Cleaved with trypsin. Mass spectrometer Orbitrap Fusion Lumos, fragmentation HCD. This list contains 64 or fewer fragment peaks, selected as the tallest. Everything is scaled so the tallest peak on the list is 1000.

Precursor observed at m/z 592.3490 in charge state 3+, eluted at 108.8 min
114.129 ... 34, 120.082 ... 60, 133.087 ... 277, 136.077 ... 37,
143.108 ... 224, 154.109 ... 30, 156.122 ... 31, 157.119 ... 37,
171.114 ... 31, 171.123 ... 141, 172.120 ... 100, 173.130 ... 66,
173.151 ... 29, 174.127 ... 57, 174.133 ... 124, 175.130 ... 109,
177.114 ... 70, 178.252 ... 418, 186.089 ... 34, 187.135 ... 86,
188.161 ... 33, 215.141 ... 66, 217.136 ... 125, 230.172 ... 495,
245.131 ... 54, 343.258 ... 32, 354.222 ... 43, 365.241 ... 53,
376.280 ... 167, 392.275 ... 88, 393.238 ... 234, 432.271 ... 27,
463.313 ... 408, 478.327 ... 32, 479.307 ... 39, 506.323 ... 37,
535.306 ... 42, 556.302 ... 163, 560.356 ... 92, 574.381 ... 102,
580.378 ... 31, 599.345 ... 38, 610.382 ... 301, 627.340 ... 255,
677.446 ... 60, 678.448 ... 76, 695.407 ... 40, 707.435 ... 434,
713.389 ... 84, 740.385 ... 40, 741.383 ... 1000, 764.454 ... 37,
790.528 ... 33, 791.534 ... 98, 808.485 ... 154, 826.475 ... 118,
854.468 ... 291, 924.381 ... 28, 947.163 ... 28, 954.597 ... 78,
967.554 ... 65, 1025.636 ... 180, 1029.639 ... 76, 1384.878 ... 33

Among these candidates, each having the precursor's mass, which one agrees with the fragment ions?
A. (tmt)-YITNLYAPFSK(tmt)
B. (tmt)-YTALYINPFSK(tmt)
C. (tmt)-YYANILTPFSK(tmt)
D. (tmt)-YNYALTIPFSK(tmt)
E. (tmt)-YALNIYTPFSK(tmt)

C

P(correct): 0.99
Annotated peaks: 741.383 [b4+] | 230.172 [whole tag] | 707.435 [y4+] | 463.313 [y2+] | 610.382 [y3+] | 854.468 [b5+] | 627.340 [b3+] | 393.238 [b1+] | 376.280 [y1+] | 556.302 [b2+] | 808.485 [y5+] | 217.136 [internal PF-CO] | 826.475 [a5+] | 713.389 [a4+] | 215.141 [internal LT] | 967.554 [b6+] | 120.082 [imm. F] | 245.131 [internal PF] | 365.241 [a1+] | 354.222 [y4++] | 599.345 [a3+] | 136.077 [imm. Y] | 186.089 [internal AN]